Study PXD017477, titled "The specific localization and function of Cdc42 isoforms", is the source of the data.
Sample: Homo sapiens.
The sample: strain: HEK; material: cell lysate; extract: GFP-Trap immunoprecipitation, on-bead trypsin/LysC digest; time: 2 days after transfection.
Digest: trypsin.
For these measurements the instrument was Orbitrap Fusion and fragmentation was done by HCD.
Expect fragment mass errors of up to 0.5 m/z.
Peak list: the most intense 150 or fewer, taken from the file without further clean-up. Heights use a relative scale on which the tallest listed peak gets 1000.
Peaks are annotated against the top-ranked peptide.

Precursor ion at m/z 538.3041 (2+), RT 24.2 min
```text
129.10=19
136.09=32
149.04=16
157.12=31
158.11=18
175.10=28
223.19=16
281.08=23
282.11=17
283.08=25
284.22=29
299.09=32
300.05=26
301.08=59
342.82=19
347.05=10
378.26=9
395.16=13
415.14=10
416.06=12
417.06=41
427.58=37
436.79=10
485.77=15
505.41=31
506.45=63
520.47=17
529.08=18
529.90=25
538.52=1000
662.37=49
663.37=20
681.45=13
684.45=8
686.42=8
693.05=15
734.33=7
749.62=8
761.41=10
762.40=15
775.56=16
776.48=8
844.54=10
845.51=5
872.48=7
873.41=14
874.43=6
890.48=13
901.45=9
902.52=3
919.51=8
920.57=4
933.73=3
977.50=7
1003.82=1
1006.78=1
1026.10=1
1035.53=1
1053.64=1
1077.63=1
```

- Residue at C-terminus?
  The residue is arginine (R).

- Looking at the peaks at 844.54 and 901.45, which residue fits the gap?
  The two peaks differ by 56.91; this matches glycine (G), residue mass 57.02.

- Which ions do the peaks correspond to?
  136.09 → imm Y
157.12 → y_1-H2O
175.10 → y_1
284.22 → b_3-NH3
301.08 → b_3
378.26 → y_3-NH3
395.16 → y_3
662.37 → y_6
681.45 → b_7
775.56 → y_7
776.48 → y_7 13C
844.54 → b_8
845.51 → b_8 13C
901.45 → b_9
902.52 → b_9 13C

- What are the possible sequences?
  SGRIPGIYGR (prob. 0.99)

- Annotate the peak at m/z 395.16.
  m/z 395.16: y_3, the last 3 residues (YGR), charge 1+.

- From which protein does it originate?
  Structural maintenance of chromosomes protein 4 (SMC4, Q9NTJ3), residues 609 to 618.

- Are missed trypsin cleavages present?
  Missed sites: 1, after R3.